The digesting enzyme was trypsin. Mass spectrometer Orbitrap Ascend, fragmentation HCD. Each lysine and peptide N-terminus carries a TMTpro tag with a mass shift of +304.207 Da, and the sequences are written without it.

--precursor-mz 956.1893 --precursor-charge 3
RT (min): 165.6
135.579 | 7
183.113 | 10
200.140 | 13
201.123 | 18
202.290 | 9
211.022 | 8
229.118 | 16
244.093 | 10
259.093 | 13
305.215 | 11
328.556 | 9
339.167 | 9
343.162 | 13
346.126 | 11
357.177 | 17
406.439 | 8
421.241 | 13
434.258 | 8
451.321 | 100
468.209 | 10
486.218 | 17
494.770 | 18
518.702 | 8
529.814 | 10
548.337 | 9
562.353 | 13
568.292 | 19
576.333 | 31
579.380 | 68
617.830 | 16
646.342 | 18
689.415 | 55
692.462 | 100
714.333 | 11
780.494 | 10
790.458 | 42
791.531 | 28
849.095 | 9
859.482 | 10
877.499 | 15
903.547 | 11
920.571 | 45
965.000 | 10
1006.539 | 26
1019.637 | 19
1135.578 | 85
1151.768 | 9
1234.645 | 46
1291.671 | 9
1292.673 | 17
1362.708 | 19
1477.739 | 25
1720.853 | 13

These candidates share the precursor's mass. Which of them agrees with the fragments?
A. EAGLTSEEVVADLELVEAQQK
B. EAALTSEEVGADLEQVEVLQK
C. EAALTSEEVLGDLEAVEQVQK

Result: B, EAALTSEEVGADLEQVEVLQK. The counts of b and y ions that match are 3 for A, 17 for B and 10 for C.

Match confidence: 99%
Assigned peaks: {"201.12": "int(EV-CO)", "229.12": "int(EV)", "244.09": "int(GAD)", "259.09": "int(EE)", "305.22": "cleaved tag", "339.17": "int(EQV-H2O)", "343.16": "int(VGAD)", "346.13": "int(SEE)", "357.18": "int(EQV)", "434.26": "b1", "451.32": "y1", "486.22": "int(DLEQ)", "548.34": "a3", "562.35": "y2-NH3", "576.33": "b3", "579.38": "y2", "689.42": "b4", "692.46": "y3", "790.46": "b5", "791.53": "y4", "859.48": "b6-H2O", "877.50": "b6", "903.55": "y5-NH3", "920.57": "y5", "1006.54": "b7", "1019.64": "y6", "1135.58": "b8", "1234.65": "b9", "1291.67": "b10", "1362.71": "b11", "1477.74": "b12"}